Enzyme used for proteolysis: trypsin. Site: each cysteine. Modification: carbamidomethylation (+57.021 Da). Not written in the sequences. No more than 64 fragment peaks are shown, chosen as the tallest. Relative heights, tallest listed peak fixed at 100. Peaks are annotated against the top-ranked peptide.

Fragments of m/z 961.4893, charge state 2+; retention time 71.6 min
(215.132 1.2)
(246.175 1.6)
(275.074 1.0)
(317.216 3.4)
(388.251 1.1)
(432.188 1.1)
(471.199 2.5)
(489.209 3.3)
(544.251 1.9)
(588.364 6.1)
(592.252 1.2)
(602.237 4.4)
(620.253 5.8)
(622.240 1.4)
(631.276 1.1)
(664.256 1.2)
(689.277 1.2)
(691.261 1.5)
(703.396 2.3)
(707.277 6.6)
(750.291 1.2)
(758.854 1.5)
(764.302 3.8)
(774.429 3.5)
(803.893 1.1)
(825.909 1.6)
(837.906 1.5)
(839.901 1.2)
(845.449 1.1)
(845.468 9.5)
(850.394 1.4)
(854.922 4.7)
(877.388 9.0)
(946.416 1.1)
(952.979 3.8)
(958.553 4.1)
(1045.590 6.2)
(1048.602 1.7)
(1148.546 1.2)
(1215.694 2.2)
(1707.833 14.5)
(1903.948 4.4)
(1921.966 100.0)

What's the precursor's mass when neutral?
By the relation M = (m/z − 1.00728) × 2, M is 1920.964 Da.

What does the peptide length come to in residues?
It has 20 residues.

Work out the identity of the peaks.
y3 +AVK	317.216
y4 +A	388.251
y6 +SL	588.364
y7 +D	703.396
y8 +A	774.429
y9 +A	845.468
y10 +I	958.553
y11 +S	1045.590
y13 +GL	1215.694
y17^2	825.909
y18 +G	1707.833
b4	432.188
b5 +G	489.209
b6 +M	620.253
b7 +S	707.277
b8 +G	764.302
b9 +L	877.388
b12 +SIA	1148.546
b5-H2O	471.199
b6-H2O	602.237
b7-H2O	689.277
b10-H2O	946.416
a6	592.252
parent-NH3^2	952.979
parent	1921.966

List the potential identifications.
TLGCGMSGLSIAADSLAAVK
P(correct): 0.99

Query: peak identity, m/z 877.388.
The ion b9 accounts for m/z 877.388: the first 9 residues (TLGCGMSGL), charge 1+.

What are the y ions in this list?
y3, y4, y6, y7, y8, y9, y10, y11, y13, y17 and y18.

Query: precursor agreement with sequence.
The m/z should be 961.4897 in theory, so the error is -0.4 ppm.